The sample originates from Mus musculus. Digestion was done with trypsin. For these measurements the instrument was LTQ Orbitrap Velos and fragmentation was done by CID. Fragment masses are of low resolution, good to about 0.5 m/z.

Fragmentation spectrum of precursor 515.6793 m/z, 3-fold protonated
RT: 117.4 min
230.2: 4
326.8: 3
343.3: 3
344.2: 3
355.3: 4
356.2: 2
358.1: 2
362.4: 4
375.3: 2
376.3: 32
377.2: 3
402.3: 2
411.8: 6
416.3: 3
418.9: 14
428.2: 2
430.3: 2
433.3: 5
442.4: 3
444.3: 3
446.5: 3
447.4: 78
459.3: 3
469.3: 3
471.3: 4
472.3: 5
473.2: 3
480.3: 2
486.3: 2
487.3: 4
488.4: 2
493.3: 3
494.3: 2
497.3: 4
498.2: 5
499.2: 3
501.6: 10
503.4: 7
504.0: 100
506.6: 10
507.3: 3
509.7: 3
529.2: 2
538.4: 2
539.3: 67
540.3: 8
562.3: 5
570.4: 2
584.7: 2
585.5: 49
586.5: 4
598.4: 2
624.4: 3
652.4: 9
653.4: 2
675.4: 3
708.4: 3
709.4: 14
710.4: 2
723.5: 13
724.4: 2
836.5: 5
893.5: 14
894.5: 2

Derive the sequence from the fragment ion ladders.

Neutral mass 1544.016 Da (precursor m/z 515.6793, 3+).

y ions in order from the C-terminus, measured from water plus a proton (19.018):
y1 376.3: +357.3 = K(+229.16)
y2 539.3: +163.0 = Y
y3 652.4: +113.1 = L/I
y4 709.4: +57.0 = G
Intact peptide (MH+) less the final y ion: 835.6 = a gap, not read here

For the b series, read from the N-terminus and start from a proton (1.007):
b1 343.3: +342.3 = L/I with the terminal +229.16
b ion 624.4: +281.1 = a gap, not read here
b ion 723.5: +99.1 = V
b ion 836.5: +113.0 = L/I
b ion 893.5: +57.0 = G
The gap from the last b ion to the whole peptide (MH+, less water) is 633.5, which corresponds to a gap, not read here

Reading, N- to C-terminus: [TMT6plex]-L<gap 281.1>VLGLYK[TMT6plex] (unresolved stretches are given as masses). L is written for L/I.

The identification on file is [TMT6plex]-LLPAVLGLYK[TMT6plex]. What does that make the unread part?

- LPA: calculated 281.174, observed 281.1
Whole peptide: calculated 1544.011 Da, measured 1544.016.

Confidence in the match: 99%
What each peak is: 343.3: b1+; 376.3: y1+; 377.2: y1+ iso1; 411.8: y5++; 418.9: b6++; 447.4: b7++; 504.0: b8++; 539.3: y2+; 540.3: y2+ iso1; 585.5: b9++; 624.4: b4+; 652.4: y3+; 653.4: y3+ iso1; 709.4: y4+; 710.4: y4+ iso1; 723.5: b5+; 724.4: b5+ iso1; 836.5: b6+; 893.5: b7+; 894.5: b7+ iso1